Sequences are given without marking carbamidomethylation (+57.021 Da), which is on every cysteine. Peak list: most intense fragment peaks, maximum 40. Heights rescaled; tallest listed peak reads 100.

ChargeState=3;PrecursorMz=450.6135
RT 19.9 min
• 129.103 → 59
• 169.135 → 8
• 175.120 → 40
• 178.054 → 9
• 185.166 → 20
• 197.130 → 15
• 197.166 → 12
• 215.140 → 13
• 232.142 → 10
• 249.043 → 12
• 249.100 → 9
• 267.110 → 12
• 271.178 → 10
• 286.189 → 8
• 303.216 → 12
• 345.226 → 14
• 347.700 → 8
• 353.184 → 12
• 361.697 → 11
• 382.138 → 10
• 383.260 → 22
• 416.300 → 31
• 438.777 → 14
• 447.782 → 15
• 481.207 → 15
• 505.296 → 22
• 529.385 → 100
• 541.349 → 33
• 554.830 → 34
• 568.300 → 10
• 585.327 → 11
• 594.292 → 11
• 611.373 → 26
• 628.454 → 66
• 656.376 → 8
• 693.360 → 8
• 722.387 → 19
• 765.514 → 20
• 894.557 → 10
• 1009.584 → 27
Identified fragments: y1 (175.120); int. EH-H2O (249.100); int. EH (267.110); y2-NH3 (286.189); y2 (303.216); b6-NH3++ (353.184); b6++ (361.697); int. DEH (382.138); y6++ (383.260); y3 (416.300); y7-H2O++ (438.777); y7++ (447.782); int. VDEH (481.207); y8++ (505.296); y4 (529.385); y9++ (554.830); b5-NH3 (568.300); b5 (585.327); y10++ (611.373); y5 (628.454); b6 (722.387); y6 (765.514); y7 (894.557); y8 (1009.584)
Proposed sequence: KLVDEHVLIKR (confident, 99%)
Modified residues: none
Protein: Hemerythrin HHE cation binding domain protein (KsCSTR_40340, Q1Q7N9)
Protein positions: 95-105
Species: Kuenenia stuttgartiensis
Measured neutral mass: 1348.819 Da
Order not shown by the fragments: none

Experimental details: Origin (species): Candidatus Kuenenia stuttgartensis. Recorded for this sample: run type: fraction series; strain: CSTR1; material: cell extract; extract: size exclusion fraction F18 (0.5 mL); fraction: F18. Cleaved with trypsin. Fragmentation: HCD; instrument: Orbitrap Fusion.